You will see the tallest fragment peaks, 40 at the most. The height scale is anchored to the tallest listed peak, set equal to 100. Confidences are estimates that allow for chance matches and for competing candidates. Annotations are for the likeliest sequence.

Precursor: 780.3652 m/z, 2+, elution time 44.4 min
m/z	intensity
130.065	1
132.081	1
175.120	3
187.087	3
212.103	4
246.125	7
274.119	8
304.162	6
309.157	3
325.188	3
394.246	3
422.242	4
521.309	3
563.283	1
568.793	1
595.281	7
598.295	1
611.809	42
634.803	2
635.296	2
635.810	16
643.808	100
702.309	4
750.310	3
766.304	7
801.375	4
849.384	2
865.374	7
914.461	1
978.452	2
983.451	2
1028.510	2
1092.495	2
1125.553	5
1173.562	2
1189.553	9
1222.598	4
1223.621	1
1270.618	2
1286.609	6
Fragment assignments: 175.120 = y1; 304.162 = y2; 766.304 = y6; 865.374 = y7; 978.452 = y8; 1092.495 = y9; 1189.553 = y10; 595.281 = y10++; 1286.609 = y11; 643.808 = y11++; 274.119 = b2; 702.309 = y6-CH4SO; 801.375 = y7-CH4SO; 914.461 = y8-CH4SO; 1028.510 = y9-CH4SO; 1125.553 = y10-CH4SO; 563.283 = y10-CH4SO++; 611.809 = y11-CH4SO++; 634.803 = y11-H2O++; 635.296 = y11-NH3++; 246.125 = a2; 212.103 = internal PN; 309.157 = internal PPN; 325.188 = internal PNI; 422.242 = internal PPNI; 521.309 = internal PPNIV
Suggested sequence: SWPPNIVGM[+15.9949]EEER
Match probability: 99%
Mods: oxidation on M9
Formula: C67H102N18O23S
Theoretical neutral mass: 1558.7086 Da
Precursor mass error: +4.6 ppm
Explained intensity: 85%
Bonds covered: 8 of 12
Protein: Basic helix-loop-helix ARNT-like protein 2 (BMAL2, Q8WYA1)
Residues: 322-334
Protein's organism: Homo sapiens
Observed mass: 1558.716 Da

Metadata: Sample from Homo sapiens. Proteins were subjected to digestion with trypsin. The spectra were recorded with HCD fragmentation.